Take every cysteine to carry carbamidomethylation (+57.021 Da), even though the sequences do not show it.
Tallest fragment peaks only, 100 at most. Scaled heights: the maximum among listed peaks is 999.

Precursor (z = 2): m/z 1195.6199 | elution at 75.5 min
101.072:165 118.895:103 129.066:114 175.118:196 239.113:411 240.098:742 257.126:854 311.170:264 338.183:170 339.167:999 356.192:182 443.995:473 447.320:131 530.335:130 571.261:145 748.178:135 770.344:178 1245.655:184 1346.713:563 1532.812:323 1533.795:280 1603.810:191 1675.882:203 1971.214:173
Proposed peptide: QQVMTQAASVTQ[+0.9840]TAATIEEIIR (prob. 0.75)
Neutral mass: 2389.225 Da
Peak identities: 339.17 is b3-NH3, 257.13 is b2, 240.10 is b2-NH3, 1346.71 is y12, 239.11 is b2-H2O, 1532.81 is y14, 175.12 is y1, 1245.66 is y11, 356.19 is b3, 770.34 is b7-NH3, 338.18 is b3-H2O, 101.07 is a1

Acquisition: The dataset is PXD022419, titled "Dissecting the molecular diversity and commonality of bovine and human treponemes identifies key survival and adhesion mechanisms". Sample conditions: material: cell pellet. Digestion enzyme: trypsin. The spectra were recorded on Q Exactive.